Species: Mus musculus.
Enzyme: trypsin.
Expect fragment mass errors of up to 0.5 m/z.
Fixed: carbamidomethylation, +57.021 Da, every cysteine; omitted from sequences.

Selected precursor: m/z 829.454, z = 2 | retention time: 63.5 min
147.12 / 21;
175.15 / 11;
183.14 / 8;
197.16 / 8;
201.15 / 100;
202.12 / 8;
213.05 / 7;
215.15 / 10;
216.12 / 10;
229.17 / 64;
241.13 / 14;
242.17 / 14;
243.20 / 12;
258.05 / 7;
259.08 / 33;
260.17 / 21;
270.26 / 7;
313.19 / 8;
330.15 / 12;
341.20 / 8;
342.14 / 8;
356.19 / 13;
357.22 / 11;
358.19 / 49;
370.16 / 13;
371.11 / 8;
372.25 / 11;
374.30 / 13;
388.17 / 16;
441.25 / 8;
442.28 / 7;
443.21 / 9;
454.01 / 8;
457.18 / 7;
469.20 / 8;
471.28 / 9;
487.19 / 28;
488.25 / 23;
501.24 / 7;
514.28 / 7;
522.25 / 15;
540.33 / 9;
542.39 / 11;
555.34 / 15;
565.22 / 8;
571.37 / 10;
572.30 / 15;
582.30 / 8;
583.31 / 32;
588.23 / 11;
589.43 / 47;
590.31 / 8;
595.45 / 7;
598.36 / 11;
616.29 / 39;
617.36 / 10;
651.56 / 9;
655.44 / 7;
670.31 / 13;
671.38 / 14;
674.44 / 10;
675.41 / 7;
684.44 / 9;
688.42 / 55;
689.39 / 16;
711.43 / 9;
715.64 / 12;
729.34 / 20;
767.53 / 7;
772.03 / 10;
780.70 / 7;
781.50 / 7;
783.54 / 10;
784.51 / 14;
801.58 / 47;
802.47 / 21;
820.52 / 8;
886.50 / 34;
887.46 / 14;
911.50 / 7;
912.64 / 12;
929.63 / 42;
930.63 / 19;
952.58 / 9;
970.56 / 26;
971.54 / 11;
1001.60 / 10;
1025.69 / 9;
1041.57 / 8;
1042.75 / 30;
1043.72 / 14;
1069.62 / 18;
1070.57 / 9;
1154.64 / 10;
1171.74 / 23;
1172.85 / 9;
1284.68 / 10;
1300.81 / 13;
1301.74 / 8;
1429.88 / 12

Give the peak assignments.
y1 (147.12); a2 (201.15); b2 (229.17); y2-H2O (242.17); a3 (330.15); b3 (358.19); y3 (374.30); b4-H2O (469.20); y4-NH3 (471.28); b4 (487.19); y5-H2O (571.37); y5-NH3 (572.30); a5 (588.23); y5 (589.43); y5 iso1 (590.31); b5-H2O (598.36); b5 (616.29); b5 iso1 (617.36); y6-NH3 (671.38); y6 (688.42); y6 iso1 (689.39); b6-H2O (711.43); y12++ (715.64); b6 (729.34); y13++ (772.03); y7-H2O (783.54); y7-NH3 (784.51); y7 (801.58); y7 iso1 (802.47); prec-H2O++ (820.52); y8-H2O (911.50); y8 (929.63); y8 iso1 (930.63); b8-H2O (952.58); b8 (970.56); b8 iso1 (971.54); y9-NH3 (1025.69); a9 (1041.57); y9 (1042.75); y9 iso1 (1043.72); b9 (1069.62); b9 iso1 (1070.57); y10 (1171.74); y10 iso1 (1172.85); b11 (1284.68); y11 (1300.81); y11 iso1 (1301.74); y12 (1429.88)

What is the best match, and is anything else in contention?
DLEEELKIVTNNLK
Chance of being right: 99%

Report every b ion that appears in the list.
b2, b3, b4, b5, b6, b8, b9 and b11.

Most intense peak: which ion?
m/z 201.15, ion a2, the first 2 residues (DL), charge 1+, minus CO.

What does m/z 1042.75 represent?
At m/z 1042.75 the ion is y9, which denotes the last 9 residues (LKIVTNNLK), charge 1+.